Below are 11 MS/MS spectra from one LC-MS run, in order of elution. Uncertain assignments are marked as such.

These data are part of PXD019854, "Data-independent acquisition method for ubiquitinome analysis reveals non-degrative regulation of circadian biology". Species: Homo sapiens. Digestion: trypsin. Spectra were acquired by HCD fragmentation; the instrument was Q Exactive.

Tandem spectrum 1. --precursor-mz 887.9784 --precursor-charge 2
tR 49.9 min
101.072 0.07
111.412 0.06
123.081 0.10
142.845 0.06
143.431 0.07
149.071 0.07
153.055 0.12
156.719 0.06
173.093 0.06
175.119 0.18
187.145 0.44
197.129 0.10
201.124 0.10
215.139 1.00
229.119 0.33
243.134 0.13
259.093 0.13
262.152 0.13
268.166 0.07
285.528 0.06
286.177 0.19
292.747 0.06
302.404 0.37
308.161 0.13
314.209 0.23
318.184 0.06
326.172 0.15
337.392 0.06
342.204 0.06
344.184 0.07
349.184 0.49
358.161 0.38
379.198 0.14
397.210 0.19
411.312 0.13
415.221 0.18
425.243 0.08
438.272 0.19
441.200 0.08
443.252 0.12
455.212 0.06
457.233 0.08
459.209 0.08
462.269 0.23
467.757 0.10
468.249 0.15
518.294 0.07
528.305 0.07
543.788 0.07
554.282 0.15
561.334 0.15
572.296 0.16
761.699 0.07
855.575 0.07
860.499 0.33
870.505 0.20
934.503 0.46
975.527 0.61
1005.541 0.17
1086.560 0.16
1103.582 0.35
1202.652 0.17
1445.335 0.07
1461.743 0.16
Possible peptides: {"TIVEEVQDGK[GG]VISSR selected as M+1": "very high, 99%"}
Assigned peaks: 101.07 is imm(Q) | 175.12 is y1 | 187.15 is a2 | 197.13 is b2-H2O | 201.12 is internal IS | 215.14 is b2 | 229.12 is internal VE | 259.09 is internal EE | 262.15 is y2 | 314.21 is b3 | 342.20 is internal IVE | 349.18 is y3 | 358.16 is internal VEE | 425.24 is b4-H2O | 443.25 is b4 | 457.23 is internal VEEV | 462.27 is y4 | 543.79 is y9-NH3 2+ | 554.28 is b5-H2O | 561.33 is y5 | 572.30 is b5 | 860.50 is y7 | 975.53 is y8 | 1086.56 is y9-NH3 | 1103.58 is y9 | 1202.65 is y10

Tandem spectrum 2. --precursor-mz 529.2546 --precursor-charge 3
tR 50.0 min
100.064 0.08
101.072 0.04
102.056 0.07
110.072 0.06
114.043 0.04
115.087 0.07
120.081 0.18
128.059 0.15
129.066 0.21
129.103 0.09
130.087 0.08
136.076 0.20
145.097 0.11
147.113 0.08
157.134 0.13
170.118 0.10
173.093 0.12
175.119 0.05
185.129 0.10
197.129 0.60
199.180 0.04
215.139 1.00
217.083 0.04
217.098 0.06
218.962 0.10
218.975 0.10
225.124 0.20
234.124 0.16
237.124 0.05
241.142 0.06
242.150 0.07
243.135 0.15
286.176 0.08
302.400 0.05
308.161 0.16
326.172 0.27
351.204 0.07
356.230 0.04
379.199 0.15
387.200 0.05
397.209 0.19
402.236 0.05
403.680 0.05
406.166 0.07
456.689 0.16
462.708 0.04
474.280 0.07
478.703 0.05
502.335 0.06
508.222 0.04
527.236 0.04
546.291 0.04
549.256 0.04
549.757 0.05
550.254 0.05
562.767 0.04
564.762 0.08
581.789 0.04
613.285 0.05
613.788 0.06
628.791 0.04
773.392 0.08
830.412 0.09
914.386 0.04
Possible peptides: {"NFLDTYGPSDK[GG]GR selected as M+2": "low, 40%", "none of these": "low, 60%"}
Assigned peaks: 120.08 is imm(F) | 136.08 is imm(Y) | 175.12 is y1 | 234.12 is a2 | 387.20 is y6 2+ | 474.28 is y3 | 773.39 is y6 | 830.41 is y7

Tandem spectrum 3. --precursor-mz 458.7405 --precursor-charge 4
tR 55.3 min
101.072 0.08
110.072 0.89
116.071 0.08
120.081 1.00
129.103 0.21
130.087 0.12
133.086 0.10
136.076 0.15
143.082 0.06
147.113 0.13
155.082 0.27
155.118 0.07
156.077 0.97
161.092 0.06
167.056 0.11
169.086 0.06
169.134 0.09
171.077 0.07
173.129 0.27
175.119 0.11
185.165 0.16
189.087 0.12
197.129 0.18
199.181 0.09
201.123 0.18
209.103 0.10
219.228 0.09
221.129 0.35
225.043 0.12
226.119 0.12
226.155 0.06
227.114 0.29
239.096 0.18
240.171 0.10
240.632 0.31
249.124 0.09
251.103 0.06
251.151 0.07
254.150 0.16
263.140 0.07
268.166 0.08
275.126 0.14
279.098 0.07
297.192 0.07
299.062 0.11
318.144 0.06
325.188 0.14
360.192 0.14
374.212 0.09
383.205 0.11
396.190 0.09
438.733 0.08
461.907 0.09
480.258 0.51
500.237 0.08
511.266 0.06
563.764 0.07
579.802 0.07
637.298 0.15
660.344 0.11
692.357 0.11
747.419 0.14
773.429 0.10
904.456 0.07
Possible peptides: {"LSTFPQHHHPGIPGVAH": "very high, 99%"}
Assigned peaks: 101.07 is imm(Q) | 110.07 is imm(H) | 120.08 is imm(F) | 155.08 is internal PG | 156.08 is y1 | 161.09 is internal ST-CO | 171.08 is internal ST-H2O | 173.13 is a2 | 189.09 is internal ST | 201.12 is b2 | 209.10 is y2-H2O | 221.13 is internal TF-CO | 226.12 is internal PQ | 227.11 is y2 | 240.63 is y5 2+ | 249.12 is internal TF | 254.15 is internal PGV | 268.17 is internal PGI | 275.13 is internal HH | 325.19 is internal GIPG | 374.21 is y8 2+ | 383.21 is y4 | 461.91 is y13 3+ | 480.26 is y5 | 500.24 is internal PQHH | 511.27 is y10 2+ | 579.80 is y11 2+ | 637.30 is internal PQHHH | 692.36 is y13 2+ | 747.42 is y8

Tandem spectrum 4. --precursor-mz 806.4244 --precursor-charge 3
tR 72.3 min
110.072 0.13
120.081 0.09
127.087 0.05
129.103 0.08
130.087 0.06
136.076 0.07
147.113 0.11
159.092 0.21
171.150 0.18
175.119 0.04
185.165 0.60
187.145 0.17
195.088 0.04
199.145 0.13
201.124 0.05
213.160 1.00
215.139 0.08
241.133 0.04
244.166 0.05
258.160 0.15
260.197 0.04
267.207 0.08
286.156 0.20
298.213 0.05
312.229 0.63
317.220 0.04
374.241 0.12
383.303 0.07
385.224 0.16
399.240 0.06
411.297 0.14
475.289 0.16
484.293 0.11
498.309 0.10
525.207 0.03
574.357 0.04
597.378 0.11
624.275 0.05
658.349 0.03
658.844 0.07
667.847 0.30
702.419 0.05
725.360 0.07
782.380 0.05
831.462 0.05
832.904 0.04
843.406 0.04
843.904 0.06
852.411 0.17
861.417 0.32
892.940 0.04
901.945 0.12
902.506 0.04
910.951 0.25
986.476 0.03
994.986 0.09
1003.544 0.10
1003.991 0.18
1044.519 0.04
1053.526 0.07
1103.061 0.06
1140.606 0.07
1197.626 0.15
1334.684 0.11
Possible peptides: {"IVVVWVGTNN[Deamidated]HGHTAEQVTGGIK": "high, 90%", "IVVVWVGTN[Deamidated]NHGHTAEQVTGGIK": "very low, 10%"}
Assigned peaks, taking the likeliest candidate: 110.07 is imm(H) | 129.10 is y1-H2O | 130.09 is y1-NH3 | 147.11 is y1 | 159.09 is imm(W) | 171.15 is internal VV-CO | 185.17 is a2 | 195.09 is internal HG | 199.15 is internal VV | 201.12 is internal VT | 213.16 is b2 | 258.16 is internal VW-CO | 260.20 is y2 | 286.16 is internal VW | 298.21 is internal VVV | 312.23 is b3 | 317.22 is y3 | 374.24 is y4 | 383.30 is a4 | 385.22 is internal VVW | 411.30 is b4 | 475.29 is y5 | 484.29 is internal VVVW | 574.36 is y6 | 597.38 is b5 | 658.84 is y13-H2O 2+ | 667.85 is y13 2+ | 702.42 is y7 | 725.36 is y14 2+ | 782.38 is y15 2+ | 831.46 is y8 | 832.90 is y16 2+ | 852.41 is y17-H2O 2+ | 861.42 is y17 2+ | 901.95 is y18-H2O 2+ | 910.95 is y18 2+ | 994.99 is y19-H2O 2+ | 1003.54 is y10 | 1003.99 is y19 2+ | 1044.52 is y20-H2O 2+ | 1053.53 is y20 2+ | 1103.06 is y21 2+ | 1140.61 is y11 | 1197.63 is y12 | 1334.68 is y13

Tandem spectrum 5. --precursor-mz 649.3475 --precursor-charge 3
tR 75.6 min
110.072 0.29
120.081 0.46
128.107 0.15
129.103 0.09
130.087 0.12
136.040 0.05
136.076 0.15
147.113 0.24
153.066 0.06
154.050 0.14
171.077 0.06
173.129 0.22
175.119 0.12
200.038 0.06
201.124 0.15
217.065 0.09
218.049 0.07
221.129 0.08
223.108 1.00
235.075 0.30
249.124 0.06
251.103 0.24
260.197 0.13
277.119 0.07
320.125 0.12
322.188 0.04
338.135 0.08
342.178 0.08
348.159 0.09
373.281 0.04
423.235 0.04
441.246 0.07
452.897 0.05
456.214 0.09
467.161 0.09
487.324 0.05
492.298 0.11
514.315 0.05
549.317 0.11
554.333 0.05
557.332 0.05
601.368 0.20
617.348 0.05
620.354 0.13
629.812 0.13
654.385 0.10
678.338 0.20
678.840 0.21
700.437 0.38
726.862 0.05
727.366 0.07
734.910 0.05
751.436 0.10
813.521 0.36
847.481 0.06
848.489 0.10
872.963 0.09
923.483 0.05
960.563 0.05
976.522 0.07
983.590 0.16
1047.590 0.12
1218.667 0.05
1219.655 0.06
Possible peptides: {"VTFEIHK[GG]ENLANIFR selected as M+1": "very high, 98%"}
Assigned peaks: 110.07 is imm(H) | 120.08 is imm(F) | 173.13 is a2 | 175.12 is y1 | 201.12 is b2 | 322.19 is y2 | 549.32 is y4 | 620.35 is y5 | 734.91 is y11 2+ | 847.48 is y7 | 848.49 is y7 isotope | 872.96 is y13 2+ | 923.48 is y14 2+ | 976.52 is y8 | 1218.67 is y9

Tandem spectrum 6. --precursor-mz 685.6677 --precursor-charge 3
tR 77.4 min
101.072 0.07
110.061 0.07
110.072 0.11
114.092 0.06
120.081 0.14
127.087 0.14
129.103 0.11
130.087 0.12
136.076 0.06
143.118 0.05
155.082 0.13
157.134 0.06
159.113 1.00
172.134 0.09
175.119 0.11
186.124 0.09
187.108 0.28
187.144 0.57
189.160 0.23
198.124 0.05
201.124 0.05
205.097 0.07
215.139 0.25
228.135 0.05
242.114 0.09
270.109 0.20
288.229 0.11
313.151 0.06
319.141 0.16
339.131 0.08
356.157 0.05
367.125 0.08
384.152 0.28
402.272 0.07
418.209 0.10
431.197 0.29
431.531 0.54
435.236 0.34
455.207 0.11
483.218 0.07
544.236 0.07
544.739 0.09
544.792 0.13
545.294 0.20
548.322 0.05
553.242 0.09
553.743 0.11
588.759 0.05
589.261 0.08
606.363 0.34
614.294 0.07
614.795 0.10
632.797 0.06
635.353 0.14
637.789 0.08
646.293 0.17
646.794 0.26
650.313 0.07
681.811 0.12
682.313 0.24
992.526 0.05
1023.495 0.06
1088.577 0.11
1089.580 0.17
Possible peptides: {"TLVEC[Carbamidomethyl]WK[GG]DC[Carbamidomethyl]LSIPYR selected as M+1": "high, 90%"}
Assigned peaks: 136.08 is imm(Y) | 175.12 is y1 | 187.14 is a2 | 215.14 is b2 | 418.21 is y3-NH3 | 435.24 is y3 | 548.32 is y4 | 635.35 is y5 | 1023.50 is y8

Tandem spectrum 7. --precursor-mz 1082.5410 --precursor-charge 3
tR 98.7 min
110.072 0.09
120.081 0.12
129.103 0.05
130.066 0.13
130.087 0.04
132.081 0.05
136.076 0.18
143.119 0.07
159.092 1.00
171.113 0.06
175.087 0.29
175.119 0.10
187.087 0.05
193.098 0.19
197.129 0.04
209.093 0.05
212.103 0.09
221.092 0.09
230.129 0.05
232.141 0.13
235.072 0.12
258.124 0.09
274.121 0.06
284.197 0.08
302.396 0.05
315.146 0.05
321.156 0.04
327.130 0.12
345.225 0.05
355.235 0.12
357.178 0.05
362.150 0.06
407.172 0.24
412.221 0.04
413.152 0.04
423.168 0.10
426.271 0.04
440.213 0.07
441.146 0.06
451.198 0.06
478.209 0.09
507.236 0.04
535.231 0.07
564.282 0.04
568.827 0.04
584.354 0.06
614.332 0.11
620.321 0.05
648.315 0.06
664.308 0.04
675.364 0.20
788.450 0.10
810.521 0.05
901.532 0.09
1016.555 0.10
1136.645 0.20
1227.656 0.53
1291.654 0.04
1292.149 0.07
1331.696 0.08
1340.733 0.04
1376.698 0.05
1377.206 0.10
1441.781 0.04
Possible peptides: no confident match

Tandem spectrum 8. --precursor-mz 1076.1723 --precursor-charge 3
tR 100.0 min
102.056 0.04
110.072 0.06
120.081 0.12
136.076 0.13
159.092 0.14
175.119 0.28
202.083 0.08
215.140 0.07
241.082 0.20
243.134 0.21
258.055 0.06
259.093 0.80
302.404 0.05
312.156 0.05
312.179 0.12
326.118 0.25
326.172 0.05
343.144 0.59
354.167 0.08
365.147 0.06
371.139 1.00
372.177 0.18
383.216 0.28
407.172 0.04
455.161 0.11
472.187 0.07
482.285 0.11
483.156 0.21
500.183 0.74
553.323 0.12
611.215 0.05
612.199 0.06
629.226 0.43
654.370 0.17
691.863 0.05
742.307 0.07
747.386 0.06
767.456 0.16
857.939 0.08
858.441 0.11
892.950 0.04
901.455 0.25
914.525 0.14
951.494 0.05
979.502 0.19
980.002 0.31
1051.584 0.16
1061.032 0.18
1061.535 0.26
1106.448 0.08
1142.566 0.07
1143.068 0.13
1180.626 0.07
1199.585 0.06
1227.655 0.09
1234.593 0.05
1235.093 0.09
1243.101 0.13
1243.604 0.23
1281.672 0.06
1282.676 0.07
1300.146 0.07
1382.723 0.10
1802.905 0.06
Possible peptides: {"C[Carbamidomethyl]N[Ammonia-loss]LEEISNYYGVSGFQTTEHFLTAVAHR": "moderate, 75%", "none of these": "very low, 25%"}
Assigned peaks: 102.06 is imm(E) | 110.07 is imm(H) | 120.08 is imm(F) | 136.08 is imm(Y) | 175.12 is y1 | 202.08 is internal SN | 215.14 is internal LT | 241.08 is internal EE-H2O | 243.13 is internal LE | 258.06 is b2 | 259.09 is internal EE | 312.18 is y2 | 343.14 is a3 | 354.17 is internal LEE-H2O | 365.15 is internal SNY | 371.14 is b3 | 372.18 is internal LEE | 383.22 is y3 | 472.19 is a4 | 482.29 is y4 | 483.16 is b4-NH3 | 500.18 is b4 | 553.32 is y5 | 611.22 is b5-H2O | 612.20 is b5-NH3 | 629.23 is b5 | 654.37 is y6 | 691.86 is y12 2+ | 742.31 is b6 | 747.39 is y13-NH3 2+ | 767.46 is y7 | 857.94 is y15 2+ | 858.44 is y15 2+ isotope | 892.95 is y16-NH3 2+ | 901.46 is y16 2+ | 914.53 is y8 | 979.50 is y18 2+ | 980.00 is y18 2+ isotope | 1051.58 is y9 | 1061.03 is y19 2+ | 1061.54 is y19 2+ isotope | 1106.45 is b9 | 1142.57 is y20 2+ | 1143.07 is y20 2+ isotope | 1180.63 is y10 | 1199.59 is y21 2+ | 1234.59 is y22-NH3 2+ | 1235.09 is y22-NH3 2+ isotope | 1243.10 is y22 2+ | 1243.60 is y22 2+ isotope | 1281.67 is y11 | 1282.68 is y11 isotope | 1382.72 is y12

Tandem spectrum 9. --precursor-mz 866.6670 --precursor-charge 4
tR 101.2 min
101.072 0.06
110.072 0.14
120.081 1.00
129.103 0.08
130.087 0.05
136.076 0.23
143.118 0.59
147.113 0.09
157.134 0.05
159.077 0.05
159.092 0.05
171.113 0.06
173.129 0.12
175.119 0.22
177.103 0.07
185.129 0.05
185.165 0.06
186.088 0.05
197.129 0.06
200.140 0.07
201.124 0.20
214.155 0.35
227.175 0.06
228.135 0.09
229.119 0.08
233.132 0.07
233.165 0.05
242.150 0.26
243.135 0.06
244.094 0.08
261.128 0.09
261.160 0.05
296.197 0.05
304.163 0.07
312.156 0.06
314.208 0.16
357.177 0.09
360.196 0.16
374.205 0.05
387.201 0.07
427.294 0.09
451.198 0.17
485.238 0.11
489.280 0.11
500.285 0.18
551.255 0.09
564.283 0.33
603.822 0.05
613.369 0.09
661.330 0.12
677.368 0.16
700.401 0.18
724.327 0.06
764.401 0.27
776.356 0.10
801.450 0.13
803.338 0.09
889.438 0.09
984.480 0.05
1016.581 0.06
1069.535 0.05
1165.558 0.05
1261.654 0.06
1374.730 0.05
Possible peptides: {"[Carbamidomethyl]-LADQC[Carbamidomethyl]TGLQGFLVFHSFGGGTGSGFTSLLM[Oxidation]ER": "low, 40%", "none of these": "low, 60%"}
Assigned peaks: 101.07 is imm(Q) | 110.07 is imm(H) | 120.08 is imm(F) | 143.12 is a1 | 159.08 is internal TG | 171.11 is b1 | 173.13 is internal SL-CO | 175.12 is y1 | 186.09 is internal QG | 201.12 is internal SL | 214.16 is a2 | 227.18 is internal LL | 233.13 is internal LM[Oxidation]-CO | 233.17 is internal FL-CO | 242.15 is b2 | 244.09 is internal DQ | 261.13 is internal LM[Oxidation] | 261.16 is internal FL | 296.20 is internal SLL-H2O | 304.16 is y2 | 314.21 is internal SLL | 357.18 is b3 | 387.20 is y3-CH4SO | 451.20 is y3 | 485.24 is b4 | 500.29 is y4-CH4SO | 564.28 is y4 | 613.37 is y5-CH4SO | 677.37 is y5 | 700.40 is y6-CH4SO | 764.40 is y6 | 801.45 is y7-CH4SO | 803.34 is b7 | 1069.54 is y9

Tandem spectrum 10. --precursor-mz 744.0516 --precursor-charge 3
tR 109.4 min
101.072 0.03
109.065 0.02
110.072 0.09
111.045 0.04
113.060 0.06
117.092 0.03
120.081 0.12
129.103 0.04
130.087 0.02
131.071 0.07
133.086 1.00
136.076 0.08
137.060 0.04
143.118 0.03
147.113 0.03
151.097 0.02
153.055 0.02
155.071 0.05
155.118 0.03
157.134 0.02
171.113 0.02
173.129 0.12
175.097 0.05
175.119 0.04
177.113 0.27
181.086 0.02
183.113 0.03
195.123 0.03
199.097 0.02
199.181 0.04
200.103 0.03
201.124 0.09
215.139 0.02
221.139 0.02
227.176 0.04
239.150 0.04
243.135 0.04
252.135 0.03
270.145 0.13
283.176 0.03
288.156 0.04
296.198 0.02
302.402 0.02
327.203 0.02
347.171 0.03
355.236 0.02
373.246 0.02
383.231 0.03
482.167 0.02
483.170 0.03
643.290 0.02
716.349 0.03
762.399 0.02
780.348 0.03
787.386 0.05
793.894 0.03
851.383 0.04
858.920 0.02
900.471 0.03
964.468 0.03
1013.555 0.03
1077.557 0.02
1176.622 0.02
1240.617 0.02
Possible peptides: {"LSSLLEFAQYLLAHSM[Oxidation]FSR selected as M+1": "very high, 99%"}
Assigned peaks: 101.07 is imm(Q) | 110.07 is imm(H) | 120.08 is imm(F) | 136.08 is imm(Y) | 173.13 is a2 | 175.12 is y1 | 183.11 is b2-H2O | 201.12 is b2 | 270.15 is b3-H2O | 288.16 is b3 | 347.17 is internal FAQ | 383.23 is b4-H2O | 643.29 is y5 | 716.35 is y6-CH4SO | 780.35 is y6 | 787.39 is y7-CH4SO | 793.89 is y13 2+ | 851.38 is y7 | 900.47 is y8-CH4SO | 964.47 is y8 | 1013.56 is y9-CH4SO | 1077.56 is y9 | 1176.62 is y10-CH4SO | 1240.62 is y10

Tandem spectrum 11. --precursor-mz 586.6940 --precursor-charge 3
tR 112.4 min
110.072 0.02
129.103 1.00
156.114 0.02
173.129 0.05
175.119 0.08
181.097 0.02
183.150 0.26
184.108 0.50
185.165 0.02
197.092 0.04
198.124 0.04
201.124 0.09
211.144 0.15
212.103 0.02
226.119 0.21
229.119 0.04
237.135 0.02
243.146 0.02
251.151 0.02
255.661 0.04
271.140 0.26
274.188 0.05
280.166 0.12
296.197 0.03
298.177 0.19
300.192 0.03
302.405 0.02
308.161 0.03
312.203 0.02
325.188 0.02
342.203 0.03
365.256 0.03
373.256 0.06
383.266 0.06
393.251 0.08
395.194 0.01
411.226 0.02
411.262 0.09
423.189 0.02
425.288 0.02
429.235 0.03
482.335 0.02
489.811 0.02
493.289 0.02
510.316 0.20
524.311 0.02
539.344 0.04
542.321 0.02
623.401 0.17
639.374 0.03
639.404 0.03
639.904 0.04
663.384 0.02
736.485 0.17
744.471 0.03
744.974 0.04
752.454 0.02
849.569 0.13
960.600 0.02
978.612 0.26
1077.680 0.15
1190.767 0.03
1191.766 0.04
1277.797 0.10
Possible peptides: {"[Carbamidomethyl]-VNPLSLVEIILHVVR": "moderate, 70%", "none of these": "very low, 30%"}
Assigned peaks: 110.07 is imm(H) | 129.10 is a1 | 173.13 is internal LS-CO | 175.12 is y1 | 183.15 is internal PL-CO | 184.11 is internal NP-CO | 201.12 is internal LS | 211.14 is internal PL | 212.10 is internal NP | 229.12 is internal VE | 237.14 is internal HV | 243.15 is a2 | 251.15 is internal LH | 255.66 is y4 2+ | 271.14 is b2 | 274.19 is y2 | 280.17 is internal PLS-H2O | 298.18 is internal PLS | 300.19 is internal SLV | 312.20 is y5 2+ | 325.19 is internal NPL | 342.20 is internal LVE | 373.26 is y3 | 411.26 is internal PLSL | 425.29 is y7 2+ | 429.24 is internal SLVE | 489.81 is y8 2+ | 493.29 is y4-NH3 | 510.32 is y4 | 539.34 is y9 2+ | 623.40 is y5 | 639.37 is internal PLSLVE | 639.40 is y11 2+ | 639.90 is y11 2+ isotope | 663.38 is b6-H2O | 736.49 is y6 | 744.47 is y13 2+ | 744.97 is y13 2+ isotope | 849.57 is y7 | 960.60 is y8-H2O | 978.61 is y8 | 1077.68 is y9 | 1190.77 is y10 | 1191.77 is y10 isotope | 1277.80 is y11